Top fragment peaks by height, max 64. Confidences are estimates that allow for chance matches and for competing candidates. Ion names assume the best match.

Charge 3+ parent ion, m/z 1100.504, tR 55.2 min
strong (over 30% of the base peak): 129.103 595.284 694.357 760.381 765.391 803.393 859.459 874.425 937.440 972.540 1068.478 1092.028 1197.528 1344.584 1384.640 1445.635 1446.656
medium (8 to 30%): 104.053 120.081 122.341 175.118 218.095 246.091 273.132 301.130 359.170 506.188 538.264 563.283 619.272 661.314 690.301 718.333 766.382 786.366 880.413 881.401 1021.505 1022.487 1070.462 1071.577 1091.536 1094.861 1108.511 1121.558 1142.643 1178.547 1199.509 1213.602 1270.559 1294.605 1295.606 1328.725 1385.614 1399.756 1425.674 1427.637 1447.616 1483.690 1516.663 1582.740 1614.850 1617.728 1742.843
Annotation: immonium M (104.053) | immonium F (120.081) | y1 (175.118) | internal NM-CO (218.095) | internal NM (246.091) | b5-H2O++ (301.130) | y4 (538.264) | y5 (595.284) | b5 (619.272) | b6 (690.301) | y6 (694.357) | y7 (765.391) | b7-NH3 (786.366) | b7 (803.393) | b8 (874.425) | y8 (880.413) | y9 (937.440) | b9 (1021.505) | y10 (1068.478) | b10 (1108.511) | b11-NH3 (1178.547) | y11 (1197.528) | b12 (1294.605) | b12 isotope (1295.606) | y12 (1344.584) | b13 (1425.674) | y13-H2O (1427.637) | y13 (1445.635) | y14 (1516.663) | y15 (1617.728)
ID: KNMMNAIAFSSVMEQTATFEMGDAVGSFER
Est. probability: 0.99
Mods: none; Formula: C140H219N37O47S4; Calculated mass: 3298.4767 Da; Matched intensity: 57%; Protein: Methyl-coenzyme M reductase subunit beta (mcrB, Q6LWZ9)

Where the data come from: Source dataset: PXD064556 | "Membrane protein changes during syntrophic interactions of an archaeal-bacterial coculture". Species listed for the study: Nitratidesulfovibrio vulgaris str. Hildenborough and Methanococcus maripaludis S2. The sample was digested using trypsin. Spectra were acquired by HCD fragmentation; the instrument was Orbitrap Exploris 480.